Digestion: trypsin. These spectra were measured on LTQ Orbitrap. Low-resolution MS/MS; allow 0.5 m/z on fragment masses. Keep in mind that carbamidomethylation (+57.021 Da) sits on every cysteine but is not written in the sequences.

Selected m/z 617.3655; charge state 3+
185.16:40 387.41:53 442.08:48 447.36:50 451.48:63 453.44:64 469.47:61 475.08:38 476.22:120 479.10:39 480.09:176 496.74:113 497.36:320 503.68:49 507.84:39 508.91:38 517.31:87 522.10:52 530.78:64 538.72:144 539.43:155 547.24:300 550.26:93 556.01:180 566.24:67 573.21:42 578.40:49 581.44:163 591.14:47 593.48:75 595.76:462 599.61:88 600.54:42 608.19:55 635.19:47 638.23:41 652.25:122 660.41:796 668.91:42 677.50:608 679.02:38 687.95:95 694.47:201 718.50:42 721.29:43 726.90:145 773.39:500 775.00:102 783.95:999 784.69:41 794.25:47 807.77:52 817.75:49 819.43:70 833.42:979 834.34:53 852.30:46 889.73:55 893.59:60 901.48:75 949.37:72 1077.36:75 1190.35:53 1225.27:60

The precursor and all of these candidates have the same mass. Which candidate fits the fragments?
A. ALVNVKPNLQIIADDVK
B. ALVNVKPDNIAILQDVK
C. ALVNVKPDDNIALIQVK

Select A (ALVNVKPNLQIIADDVK).

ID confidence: 99%
Assignments: [(185.16, "b2"), (451.48, "y8²⁺"), (476.22, "y4"), (497.36, "b5"), (507.84, "y9²⁺"), (517.31, "y14-H2O³⁺ or y14-NH3³⁺"), (539.43, "b10²⁺"), (547.24, "y5"), (550.26, "y15-H2O³⁺ or y15-NH3³⁺"), (556.01, "y10-H2O²⁺ or y15³⁺"), (595.76, "b11²⁺"), (652.25, "b12²⁺"), (660.41, "y6"), (677.50, "y12²⁺"), (687.95, "b13²⁺"), (694.47, "a7"), (726.90, "y13²⁺"), (773.39, "y7"), (775.00, "y14-H2O²⁺"), (783.95, "y14²⁺"), (819.43, "b8-NH3"), (833.42, "y15²⁺"), (901.48, "y8")]